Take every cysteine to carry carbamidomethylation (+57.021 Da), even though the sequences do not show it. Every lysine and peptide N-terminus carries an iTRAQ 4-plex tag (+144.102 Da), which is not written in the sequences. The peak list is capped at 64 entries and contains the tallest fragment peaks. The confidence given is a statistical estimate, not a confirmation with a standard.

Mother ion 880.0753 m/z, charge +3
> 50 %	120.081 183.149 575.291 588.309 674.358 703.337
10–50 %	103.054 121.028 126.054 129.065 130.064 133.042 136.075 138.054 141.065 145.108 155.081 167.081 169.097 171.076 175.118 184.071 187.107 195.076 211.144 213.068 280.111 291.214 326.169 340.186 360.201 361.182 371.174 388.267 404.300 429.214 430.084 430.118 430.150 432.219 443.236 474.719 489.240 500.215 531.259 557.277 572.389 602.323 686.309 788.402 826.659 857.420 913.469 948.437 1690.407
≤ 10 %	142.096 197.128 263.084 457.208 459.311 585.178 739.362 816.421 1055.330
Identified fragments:
y1: 175.118
y3: 361.182
y4: 489.240
y5: 588.309
y6: 703.337
y7: 816.421
y8: 913.469
b2: 360.201
b4: 575.291
b5: 674.358
b6: 788.402
b7: 948.437
y6-NH3: 686.309
b3-H2O: 443.236
b4-H2O: 557.277
PI-CO internal: 183.149
PI internal: 211.144
PLD internal: 326.169
PIE internal: 340.186
CPI internal: 371.174
MPLD internal: 457.208
CPIE internal: 500.215
imm F: 120.081
imm C(cam): 133.042
intact tag: 145.108
Best hit: TNTNVNCPIECFMPLDVQADR (99%)
Modifications: only the fixed ones | Formula: C107[13C]3H176N31[15N]O37S3 | Explained intensity: 60% | Bond coverage: 12 of 20 | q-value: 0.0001 | Protein match: Fibronectin (FN1, P02751) | Location: 2452-2472 | Measured neutral mass: 2637.204 Da | Residues the ladder does not order: T1-N2, T3-N4, P8-M13, A19-D20

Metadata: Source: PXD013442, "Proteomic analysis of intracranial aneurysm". The sample was sourced from Homo sapiens. Experimental condition: material: brain vessel tissue; groups in itraq mix: control and three intracranial aneurysm subgroups (pooled). The proteins had been digested by trypsin. Spectra were recorded on LTQ Orbitrap using HCD fragmentation.